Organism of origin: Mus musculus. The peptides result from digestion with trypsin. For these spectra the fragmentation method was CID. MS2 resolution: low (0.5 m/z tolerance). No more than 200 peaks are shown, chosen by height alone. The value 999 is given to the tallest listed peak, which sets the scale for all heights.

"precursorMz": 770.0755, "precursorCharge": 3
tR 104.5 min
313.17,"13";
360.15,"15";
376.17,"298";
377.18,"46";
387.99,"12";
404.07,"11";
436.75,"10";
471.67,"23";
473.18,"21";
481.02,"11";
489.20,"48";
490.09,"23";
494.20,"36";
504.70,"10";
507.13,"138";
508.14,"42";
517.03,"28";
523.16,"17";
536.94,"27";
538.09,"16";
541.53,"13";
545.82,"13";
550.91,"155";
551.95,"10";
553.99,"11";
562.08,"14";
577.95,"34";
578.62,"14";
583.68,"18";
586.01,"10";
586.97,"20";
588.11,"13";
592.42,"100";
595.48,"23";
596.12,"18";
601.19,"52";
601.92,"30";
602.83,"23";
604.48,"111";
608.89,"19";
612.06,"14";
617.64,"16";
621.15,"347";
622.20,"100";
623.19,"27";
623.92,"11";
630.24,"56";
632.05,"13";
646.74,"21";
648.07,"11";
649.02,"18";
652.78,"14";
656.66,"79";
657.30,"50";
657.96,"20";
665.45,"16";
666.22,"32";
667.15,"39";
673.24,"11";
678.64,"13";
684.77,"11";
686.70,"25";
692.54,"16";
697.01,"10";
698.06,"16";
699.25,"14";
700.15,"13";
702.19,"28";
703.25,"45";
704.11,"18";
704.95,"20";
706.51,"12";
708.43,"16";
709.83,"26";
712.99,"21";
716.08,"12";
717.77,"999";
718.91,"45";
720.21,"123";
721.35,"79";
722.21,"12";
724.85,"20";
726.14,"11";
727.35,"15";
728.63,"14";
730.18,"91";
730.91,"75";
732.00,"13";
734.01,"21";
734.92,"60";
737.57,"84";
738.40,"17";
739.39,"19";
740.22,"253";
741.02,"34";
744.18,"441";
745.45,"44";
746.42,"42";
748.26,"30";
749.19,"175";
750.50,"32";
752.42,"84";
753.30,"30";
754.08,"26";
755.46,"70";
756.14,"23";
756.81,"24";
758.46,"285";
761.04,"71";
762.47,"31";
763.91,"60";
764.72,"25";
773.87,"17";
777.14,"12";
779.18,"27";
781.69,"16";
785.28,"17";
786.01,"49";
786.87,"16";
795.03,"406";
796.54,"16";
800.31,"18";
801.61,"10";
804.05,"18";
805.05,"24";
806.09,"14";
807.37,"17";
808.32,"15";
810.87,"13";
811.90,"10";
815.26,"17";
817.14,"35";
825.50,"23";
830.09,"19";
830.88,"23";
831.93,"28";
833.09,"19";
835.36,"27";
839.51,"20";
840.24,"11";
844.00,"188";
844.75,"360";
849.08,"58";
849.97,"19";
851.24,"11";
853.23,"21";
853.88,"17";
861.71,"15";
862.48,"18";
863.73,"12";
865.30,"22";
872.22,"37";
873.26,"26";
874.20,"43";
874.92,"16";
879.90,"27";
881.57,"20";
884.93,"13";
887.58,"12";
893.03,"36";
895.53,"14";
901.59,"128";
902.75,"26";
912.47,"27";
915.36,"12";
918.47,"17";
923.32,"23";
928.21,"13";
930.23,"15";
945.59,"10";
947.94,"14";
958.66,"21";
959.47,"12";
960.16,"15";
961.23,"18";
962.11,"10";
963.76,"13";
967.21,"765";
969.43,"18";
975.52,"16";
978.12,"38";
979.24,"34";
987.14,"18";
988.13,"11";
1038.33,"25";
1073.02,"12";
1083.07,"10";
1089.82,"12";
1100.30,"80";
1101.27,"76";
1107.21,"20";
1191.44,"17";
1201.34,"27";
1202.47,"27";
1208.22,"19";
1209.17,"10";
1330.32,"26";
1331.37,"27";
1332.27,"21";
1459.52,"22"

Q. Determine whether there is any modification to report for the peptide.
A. Reportable modification: yes; a TMT 6/10/11-plex tag on the N-terminus and a TMT 6/10/11-plex tag on K16.

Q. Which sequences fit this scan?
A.
1. [+229.1629]-SSLLDQNLTEEEVNMK[+229.1629], probability 99%

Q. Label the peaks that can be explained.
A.
mz,ion
376.17,y1
507.13,y2
621.15,y3
720.21,y4
604.48,y8²⁺
630.24,b4
550.91,b8²⁺
601.19,b9²⁺
1459.52,b11
730.18,b11²⁺
795.03,b12²⁺
844.75,b13²⁺
901.59,b14²⁺
967.21,b15²⁺
703.25,y4-NH3
592.42,b9-H2O²⁺
377.18,y1 iso1
508.14,y2 iso1
622.20,y3 iso1
704.11,y4-NH3 iso1

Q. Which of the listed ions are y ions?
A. y1, y2, y3, y4 and y8.